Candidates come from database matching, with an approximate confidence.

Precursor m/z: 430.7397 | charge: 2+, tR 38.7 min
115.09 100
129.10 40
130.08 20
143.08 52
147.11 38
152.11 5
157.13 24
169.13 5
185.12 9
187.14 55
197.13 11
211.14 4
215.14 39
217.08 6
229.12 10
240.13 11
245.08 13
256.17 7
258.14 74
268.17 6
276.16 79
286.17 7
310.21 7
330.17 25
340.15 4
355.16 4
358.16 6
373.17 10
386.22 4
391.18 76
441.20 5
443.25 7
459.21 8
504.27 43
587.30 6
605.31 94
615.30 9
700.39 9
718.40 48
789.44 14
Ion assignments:
147.11 y1 +K
276.16 y2 +E
391.18 y3 +D
504.27 y4 +I
605.31 y5 +T
718.40 y6 +L
789.44 y7 +A
143.08 b2 +AA
256.17 b3 +L
129.10 y1-H2O
258.14 y2-H2O
373.17 y3-H2O
587.30 y5-H2O
700.39 y6-H2O
386.22 y7-H2O^2
115.09 a2
187.14 LT-CO internal
197.13 LT-H2O internal
215.14 LT internal
229.12 ID internal
245.08 DE internal
330.17 TID internal
340.15 IDE-H2O internal
358.16 IDE internal
443.25 LTID internal
459.21 TIDE internal
Ranking:
  AALTIDEK, probability 0.99
Mods: none; Molecular formula: C37H65N9O14; Theoretical neutral mass: 859.4651 Da; Bond coverage: 7 of 7; Organism: Bos taurus; Observed mass: 859.465 Da

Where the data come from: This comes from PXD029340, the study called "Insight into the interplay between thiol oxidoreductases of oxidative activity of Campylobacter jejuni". Source organism: Campylobacter jejuni subsp. jejuni 81116. Sample conditions: strain: 81116; genome: CP000814; material: cells; extract: periplasmic proteins (osmotic shock, TCA precipitation); medium: BHI with 5% fetal bovine serum; time: 16-18 h; setting: microaerobic, 37 °C. enzyme=trypsin. The mass spectrometer used for acquisition was Q Exactive.